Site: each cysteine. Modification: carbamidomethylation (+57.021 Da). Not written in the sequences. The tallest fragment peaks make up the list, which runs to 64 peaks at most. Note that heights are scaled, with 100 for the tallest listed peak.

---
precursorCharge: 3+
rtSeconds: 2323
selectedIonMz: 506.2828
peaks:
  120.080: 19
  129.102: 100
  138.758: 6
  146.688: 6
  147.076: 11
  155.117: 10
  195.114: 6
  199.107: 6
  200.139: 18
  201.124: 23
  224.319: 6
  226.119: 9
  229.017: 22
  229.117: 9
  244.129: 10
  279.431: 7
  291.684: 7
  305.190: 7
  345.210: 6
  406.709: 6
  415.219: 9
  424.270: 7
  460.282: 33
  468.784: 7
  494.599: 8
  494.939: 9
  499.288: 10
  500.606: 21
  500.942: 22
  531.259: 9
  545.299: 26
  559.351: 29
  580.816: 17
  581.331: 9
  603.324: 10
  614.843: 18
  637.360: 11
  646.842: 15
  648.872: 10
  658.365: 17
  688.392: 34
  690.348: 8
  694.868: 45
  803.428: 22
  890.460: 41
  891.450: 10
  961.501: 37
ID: KDIAKASDEVTRLA
Confidence in the match: very strong, 99%
Molecular formula: C64H113N19O23 | Intensity explained: 54% | Backbone bonds with an ion: 10 of 13 | Source protein: Vinculin (VCL, P18206) | Organism: Homo sapiens | Measured neutral mass: 1515.827 Da
What each peak is:
- 200.139: internal AK
- 201.124: internal VT
- 226.119: b2-H2O
- 229.117: internal DI
- 244.129: b2
- 305.190: b6-H2O²⁺
- 406.709: b8-NH3²⁺
- 415.219: b8²⁺
- 460.282: y4
- 500.606: p-NH3³⁺
- 500.942: p-NH3³⁺ isotope
- 545.299: y10²⁺
- 559.351: y5
- 580.816: y11²⁺
- 637.360: y12²⁺
- 688.392: y6
- 694.868: y13²⁺
- 803.428: y7
- 890.460: y8
- 961.501: y9

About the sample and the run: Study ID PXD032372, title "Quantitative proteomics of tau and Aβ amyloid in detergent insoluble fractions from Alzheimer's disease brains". Sample from Homo sapiens. The sample: material: frontal cortex; clinical group: Alzheimer's disease. Enzyme: Lys-N. The fragmentation method was HCD, and the measurements were made on Orbitrap Eclipse.